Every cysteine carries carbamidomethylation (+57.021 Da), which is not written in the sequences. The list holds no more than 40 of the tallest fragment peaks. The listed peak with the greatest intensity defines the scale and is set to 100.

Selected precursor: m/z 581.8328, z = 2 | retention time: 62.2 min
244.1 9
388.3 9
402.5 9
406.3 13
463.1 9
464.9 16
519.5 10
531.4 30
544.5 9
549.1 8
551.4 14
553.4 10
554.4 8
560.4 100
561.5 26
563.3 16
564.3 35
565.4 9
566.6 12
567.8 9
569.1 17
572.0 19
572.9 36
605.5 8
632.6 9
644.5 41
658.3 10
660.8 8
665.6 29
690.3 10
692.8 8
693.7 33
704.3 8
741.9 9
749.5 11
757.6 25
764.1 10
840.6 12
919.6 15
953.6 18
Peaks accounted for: [(531.4, "y4"), (644.5, "y5"), (757.6, "y6"), (464.9, "y7^2"), (406.3, "b3"), (519.5, "b4"), (632.6, "b5"), (388.3, "b3-H2O"), (572.9, "p-H2O^2")]
Possible identities:
- FSK[Carbamyl]ILENLR, probability 0.85
- something else, probability 0.15
Elemental formula: C52H87N15O15 | Theoretical neutral mass: 1161.6506 Da | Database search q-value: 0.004 | Source protein: Creatine kinase S-type, mitochondrial (Ckmt2, Q6P8J7) | Location: 342-350 | Species: Mus musculus | Observed mass: 1161.651 Da | Order not shown by the fragments: F1-S2, E6-R9

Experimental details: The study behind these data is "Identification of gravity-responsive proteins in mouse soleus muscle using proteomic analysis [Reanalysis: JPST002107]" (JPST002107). Sample origin: Mus musculus. Proteins were digested with trypsin. Spectra were acquired by CID fragmentation; the instrument was LTQ Orbitrap Elite. Fragments were measured at unit resolution, so match them within 0.5 m/z.